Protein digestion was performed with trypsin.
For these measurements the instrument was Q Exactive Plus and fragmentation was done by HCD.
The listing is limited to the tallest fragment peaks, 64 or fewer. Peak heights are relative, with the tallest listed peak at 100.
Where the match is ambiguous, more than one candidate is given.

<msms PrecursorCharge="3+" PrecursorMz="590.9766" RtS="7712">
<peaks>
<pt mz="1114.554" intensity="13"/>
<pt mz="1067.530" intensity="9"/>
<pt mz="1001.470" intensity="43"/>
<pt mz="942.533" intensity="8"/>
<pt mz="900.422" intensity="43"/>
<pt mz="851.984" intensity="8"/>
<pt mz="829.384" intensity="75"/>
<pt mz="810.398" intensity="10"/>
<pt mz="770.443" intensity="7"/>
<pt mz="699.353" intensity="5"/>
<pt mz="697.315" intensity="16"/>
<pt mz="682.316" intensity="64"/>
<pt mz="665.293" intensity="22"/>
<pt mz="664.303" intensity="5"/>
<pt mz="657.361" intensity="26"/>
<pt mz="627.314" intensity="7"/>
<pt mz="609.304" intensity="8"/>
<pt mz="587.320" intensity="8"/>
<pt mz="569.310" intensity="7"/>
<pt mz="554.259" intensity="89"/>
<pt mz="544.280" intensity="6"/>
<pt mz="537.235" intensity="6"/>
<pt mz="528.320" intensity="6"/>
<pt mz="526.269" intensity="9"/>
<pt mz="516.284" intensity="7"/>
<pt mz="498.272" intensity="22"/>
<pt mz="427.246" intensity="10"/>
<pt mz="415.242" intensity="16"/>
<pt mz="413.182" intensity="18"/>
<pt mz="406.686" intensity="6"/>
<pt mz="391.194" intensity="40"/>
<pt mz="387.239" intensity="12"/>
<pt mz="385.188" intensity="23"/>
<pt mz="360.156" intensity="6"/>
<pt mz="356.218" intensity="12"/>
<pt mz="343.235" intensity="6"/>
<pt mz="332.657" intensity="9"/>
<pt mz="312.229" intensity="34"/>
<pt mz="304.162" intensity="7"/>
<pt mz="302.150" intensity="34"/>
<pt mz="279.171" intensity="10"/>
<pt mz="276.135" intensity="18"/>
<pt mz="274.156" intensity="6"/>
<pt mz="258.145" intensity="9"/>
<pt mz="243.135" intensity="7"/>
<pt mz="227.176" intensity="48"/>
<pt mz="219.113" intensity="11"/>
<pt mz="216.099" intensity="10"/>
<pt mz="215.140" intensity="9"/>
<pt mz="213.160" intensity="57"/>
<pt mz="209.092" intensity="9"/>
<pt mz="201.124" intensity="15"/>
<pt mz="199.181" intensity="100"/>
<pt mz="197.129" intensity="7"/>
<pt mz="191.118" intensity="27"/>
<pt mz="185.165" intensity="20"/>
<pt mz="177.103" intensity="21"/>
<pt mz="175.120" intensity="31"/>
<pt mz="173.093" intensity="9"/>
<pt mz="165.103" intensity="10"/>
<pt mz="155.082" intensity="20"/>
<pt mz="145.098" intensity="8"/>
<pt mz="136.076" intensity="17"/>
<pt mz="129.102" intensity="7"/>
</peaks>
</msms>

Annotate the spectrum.
175.120 = y1 +R, 304.162 = y2 +E, 391.194 = y3 +S, 554.259 = y4 +Y, 682.316 = y5 +Q, 829.384 = y6 +F, 900.422 = y7 +A, 1001.470 = y8 +T, 1114.554 = y9 +L, 227.176 = b2 +LI, 356.218 = b3 +E, 657.361 = b6 +PGF, 770.443 = b7 +L, 942.533 = b9 +TA, 537.235 = y4-NH3, 664.303 = y5-H2O, 665.293 = y5-NH3, 332.657 = y5-H2O²⁺, 406.686 = y6-NH3²⁺, 699.353 = y12-H2O²⁺, 199.181 = a2, 145.098 = int. TA-CO, 155.082 = int. PG, 173.093 = int. TA, 191.118 = int. AF-CO, 197.129 = int. LT-H2O, 215.140 = int. LT, 219.113 = int. AF, 243.135 = int. IE, 276.135 = int. FQ, 302.150 = int. PGF, 516.284 = int. PGFLT, 587.320 = int. PGFLTA, 136.076 = imm. Y

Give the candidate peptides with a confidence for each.
LIEPGFLTAFQYSER (almost certain, 99%)

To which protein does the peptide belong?
Meiotic recombination protein DMC1/LIM15 homolog (Dmc1, Q61880), residues 80 to 94.

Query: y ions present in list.
y1, y2, y3, y4, y5, y6, y7, y8 and y9.